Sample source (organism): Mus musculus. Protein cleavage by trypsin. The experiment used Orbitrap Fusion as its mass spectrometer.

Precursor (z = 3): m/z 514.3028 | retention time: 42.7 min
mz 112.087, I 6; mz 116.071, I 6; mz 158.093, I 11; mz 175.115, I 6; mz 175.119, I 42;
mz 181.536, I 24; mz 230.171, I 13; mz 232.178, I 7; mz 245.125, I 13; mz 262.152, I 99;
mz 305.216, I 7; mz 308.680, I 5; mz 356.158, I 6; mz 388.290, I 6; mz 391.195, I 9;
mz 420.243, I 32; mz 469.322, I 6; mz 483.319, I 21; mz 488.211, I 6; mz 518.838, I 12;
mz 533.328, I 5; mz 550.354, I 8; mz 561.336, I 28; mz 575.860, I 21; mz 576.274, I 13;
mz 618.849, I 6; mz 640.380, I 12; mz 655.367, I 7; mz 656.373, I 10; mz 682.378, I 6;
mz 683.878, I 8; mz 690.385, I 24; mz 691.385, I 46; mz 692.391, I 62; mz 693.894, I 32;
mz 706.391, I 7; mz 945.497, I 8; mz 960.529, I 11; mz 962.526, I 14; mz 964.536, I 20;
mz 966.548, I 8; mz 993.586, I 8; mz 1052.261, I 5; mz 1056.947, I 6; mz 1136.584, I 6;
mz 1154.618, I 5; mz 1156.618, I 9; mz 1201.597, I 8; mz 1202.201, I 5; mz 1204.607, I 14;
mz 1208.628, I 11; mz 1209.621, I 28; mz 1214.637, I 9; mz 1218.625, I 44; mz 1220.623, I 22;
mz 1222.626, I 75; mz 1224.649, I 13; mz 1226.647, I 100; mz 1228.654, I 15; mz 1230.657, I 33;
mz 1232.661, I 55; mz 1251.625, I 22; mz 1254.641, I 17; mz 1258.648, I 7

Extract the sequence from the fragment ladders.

Charge 3+ and m/z 514.3028 put the neutral mass of the precursor at 1539.887 Da.

Starting from water plus a proton (19.018), the y series reads from the C-terminus:
y1 175.119: +156.101 = R
y2 262.152: +87.033 = S
y3 391.195: +129.043 = E
y5 576.274: +185.079 = a gap that may be A + N, or G + Q (this step gives no order)
How far from the last y ion to MH+? 964.62 = residues left unassigned

For the b series, read from the N-terminus and start from a proton (1.007):
b1 420.243: +419.236 = D with the terminal +304.21
b2 533.328: +113.085 = L/I

Across the two ladders, b 533.328 to the complement of y 576.274: 432.30 = K(+304.21)

That gives [TMTpro]-DLK[TMTpro]<185.079>ESR; these steps do not settle the rest. Leu and Ile weigh the same, so both are written L.

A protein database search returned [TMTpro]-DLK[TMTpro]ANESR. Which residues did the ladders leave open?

- AN: calculated 185.080, observed 185.079
Total: 1539.887 Da calculated, 1539.887 Da from the precursor.

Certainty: 99%
Interpreted peaks: 112.087 is imm. R-NH3 | 158.093 is y1-NH3 | 175.119 is y1 | 245.125 is y2-NH3 | 262.152 is y2 | 305.216 is intact tag | 391.195 is y3 | 420.243 is b1 | 483.319 is b3^2 | 488.211 is y4-NH3 | 518.838 is b4^2 | 533.328 is b2 | 561.336 is y7^2 | 575.860 is b5^2 | 576.274 is y5 | 640.380 is b6^2